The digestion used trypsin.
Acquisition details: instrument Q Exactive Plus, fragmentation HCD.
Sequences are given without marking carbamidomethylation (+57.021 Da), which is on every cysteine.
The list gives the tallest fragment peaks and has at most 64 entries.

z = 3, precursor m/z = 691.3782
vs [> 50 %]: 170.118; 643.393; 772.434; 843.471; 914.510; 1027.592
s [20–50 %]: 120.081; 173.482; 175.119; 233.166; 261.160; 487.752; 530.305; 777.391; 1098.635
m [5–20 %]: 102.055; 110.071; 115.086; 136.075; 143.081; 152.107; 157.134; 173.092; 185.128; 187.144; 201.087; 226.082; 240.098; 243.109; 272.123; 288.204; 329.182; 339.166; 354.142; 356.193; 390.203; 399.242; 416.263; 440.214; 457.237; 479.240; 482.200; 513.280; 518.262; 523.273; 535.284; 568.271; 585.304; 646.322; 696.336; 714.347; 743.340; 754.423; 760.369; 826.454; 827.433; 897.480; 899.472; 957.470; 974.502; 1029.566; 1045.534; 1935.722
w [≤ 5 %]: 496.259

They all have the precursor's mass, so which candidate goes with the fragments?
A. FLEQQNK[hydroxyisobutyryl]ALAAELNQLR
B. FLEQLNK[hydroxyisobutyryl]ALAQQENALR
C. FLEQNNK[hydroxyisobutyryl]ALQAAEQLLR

A, namely FLEQQNK[hydroxyisobutyryl]ALAAELNQLR. Matches among the b and y ions: 19 for A, 5 for B and 5 for C.

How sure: high
Peak assignments:
102.055	immonium E
115.086	internal AA-CO
120.081	immonium F
143.081	internal AA
157.134	internal AL-CO
173.092	internal AE-CO
175.119	y1
185.128	internal AL
201.087	internal AE
233.166	a2
243.109	internal QN
261.160	b2
272.123	internal AAE
288.204	y2
329.182	internal NK[hydroxyisobutyryl]
356.193	internal LNQ
390.203	b3
416.263	y3
479.240	b7-NH3++
487.752	b7++
513.280	y4-NH3
518.262	b4
523.273	b8++
530.305	y4
585.304	internal QQNK[hydroxyisobutyryl]
643.393	y5
646.322	b5
743.340	b6-NH3
754.423	y6-H2O
760.369	b6
772.434	y6
843.471	y7
897.480	y8-NH3
914.510	y8
957.470	b7-NH3
974.502	b7
1027.592	y9
1045.534	b8
1098.635	y10